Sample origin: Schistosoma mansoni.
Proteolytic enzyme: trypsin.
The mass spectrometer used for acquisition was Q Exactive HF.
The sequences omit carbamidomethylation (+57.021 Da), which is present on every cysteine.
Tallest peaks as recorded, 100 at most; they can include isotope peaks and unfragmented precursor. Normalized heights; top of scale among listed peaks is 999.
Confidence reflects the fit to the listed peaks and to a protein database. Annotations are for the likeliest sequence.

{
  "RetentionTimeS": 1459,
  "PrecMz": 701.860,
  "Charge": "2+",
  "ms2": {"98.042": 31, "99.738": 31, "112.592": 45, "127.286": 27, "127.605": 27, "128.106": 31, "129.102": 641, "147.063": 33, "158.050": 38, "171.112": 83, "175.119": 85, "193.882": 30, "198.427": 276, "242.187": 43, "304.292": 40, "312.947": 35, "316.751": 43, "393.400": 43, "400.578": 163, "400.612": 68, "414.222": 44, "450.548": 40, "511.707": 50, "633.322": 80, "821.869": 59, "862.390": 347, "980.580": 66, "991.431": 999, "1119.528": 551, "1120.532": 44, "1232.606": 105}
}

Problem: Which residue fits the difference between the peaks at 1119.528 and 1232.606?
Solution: The separation is 113.078, consistent with leucine or isoleucine (L/I) at residue mass 113.084.

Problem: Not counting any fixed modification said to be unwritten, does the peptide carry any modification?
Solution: No, none to report.

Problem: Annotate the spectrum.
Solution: 171.11: b2; 175.12: y1; 242.19: internal IK; 633.32: y5; 862.39: y7; 991.43: y8; 1119.53: y9; 1120.53: y9 iso1; 1232.61: y10

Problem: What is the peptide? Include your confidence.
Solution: VAIKENDEETVR (prob. 99%)

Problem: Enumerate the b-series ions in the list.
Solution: b2.